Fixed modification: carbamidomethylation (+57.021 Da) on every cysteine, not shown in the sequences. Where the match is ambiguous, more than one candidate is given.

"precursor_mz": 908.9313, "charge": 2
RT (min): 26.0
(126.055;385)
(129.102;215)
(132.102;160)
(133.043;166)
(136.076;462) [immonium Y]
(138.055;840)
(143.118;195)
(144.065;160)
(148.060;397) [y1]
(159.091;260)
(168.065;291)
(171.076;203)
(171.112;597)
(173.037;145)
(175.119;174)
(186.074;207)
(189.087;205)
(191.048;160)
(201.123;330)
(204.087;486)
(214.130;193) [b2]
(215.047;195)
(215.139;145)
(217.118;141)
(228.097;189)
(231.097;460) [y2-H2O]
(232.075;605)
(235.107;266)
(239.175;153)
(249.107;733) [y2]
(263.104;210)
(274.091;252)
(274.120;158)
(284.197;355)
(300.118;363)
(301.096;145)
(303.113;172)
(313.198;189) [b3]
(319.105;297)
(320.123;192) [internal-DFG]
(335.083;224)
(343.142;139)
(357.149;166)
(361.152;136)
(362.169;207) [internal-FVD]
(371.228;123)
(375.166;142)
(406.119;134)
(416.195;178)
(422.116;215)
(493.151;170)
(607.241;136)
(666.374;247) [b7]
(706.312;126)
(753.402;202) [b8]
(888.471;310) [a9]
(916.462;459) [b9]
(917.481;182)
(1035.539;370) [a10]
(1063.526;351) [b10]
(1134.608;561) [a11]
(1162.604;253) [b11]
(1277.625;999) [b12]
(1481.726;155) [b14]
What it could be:
#1 GRVPAGQSYFVDFGSTE (99%)
Mods: none
Formula: C81H117N21O27
Calculated mass: 1815.8428 Da
Intensity explained: 38%
Bonds covered: 11 of 16
Source protein: Fibulin-2 (FBLN2, P98095)
Organism: Homo sapiens
Observed mass: 1815.848 Da
Stretches of unproven order: G1-R2, P4-Q7, F13-G14

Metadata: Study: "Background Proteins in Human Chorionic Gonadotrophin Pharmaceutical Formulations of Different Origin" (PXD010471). Organism: Homo sapiens. The protein sample was treated with trypsin for digestion. Acquired on Q Exactive with HCD.